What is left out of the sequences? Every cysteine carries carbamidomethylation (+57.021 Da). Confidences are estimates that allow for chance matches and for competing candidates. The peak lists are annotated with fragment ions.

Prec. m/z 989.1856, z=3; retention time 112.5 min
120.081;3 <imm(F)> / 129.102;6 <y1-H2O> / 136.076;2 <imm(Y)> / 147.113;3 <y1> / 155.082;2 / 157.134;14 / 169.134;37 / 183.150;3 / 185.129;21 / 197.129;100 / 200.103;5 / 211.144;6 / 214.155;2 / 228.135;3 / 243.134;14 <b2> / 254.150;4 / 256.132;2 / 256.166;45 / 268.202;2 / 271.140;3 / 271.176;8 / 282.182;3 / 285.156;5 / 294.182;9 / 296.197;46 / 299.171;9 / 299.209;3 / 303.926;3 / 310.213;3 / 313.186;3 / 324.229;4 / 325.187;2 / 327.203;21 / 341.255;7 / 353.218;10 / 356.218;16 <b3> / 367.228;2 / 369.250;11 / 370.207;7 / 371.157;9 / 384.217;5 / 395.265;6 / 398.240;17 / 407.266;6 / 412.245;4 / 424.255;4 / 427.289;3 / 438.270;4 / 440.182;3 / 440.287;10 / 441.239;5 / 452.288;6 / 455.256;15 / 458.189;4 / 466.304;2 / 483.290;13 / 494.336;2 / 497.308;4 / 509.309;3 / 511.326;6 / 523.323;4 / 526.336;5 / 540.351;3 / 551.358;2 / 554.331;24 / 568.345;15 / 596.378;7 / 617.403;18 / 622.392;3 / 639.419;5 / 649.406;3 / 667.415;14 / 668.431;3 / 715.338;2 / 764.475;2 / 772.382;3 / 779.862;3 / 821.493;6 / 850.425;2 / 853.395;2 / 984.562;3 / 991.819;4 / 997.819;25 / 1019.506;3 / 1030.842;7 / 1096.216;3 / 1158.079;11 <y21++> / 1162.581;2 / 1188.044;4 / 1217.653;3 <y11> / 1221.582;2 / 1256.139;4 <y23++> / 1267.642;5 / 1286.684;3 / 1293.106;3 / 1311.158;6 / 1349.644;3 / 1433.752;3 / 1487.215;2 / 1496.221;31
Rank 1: LELVPVPQGAYGDFYVGDAYLVLHTTK (confidence 60%) / something else (confidence 40%)
Measured neutral mass: 2964.535 Da

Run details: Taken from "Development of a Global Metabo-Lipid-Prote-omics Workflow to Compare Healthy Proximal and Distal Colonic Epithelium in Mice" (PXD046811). Taxon: Mus musculus. Sample conditions: genotype: wild type; health: healthy. Enzymatic digestion was performed using trypsin. Mass spectrometer: Q Exactive HF-X. Fragmentation method: HCD.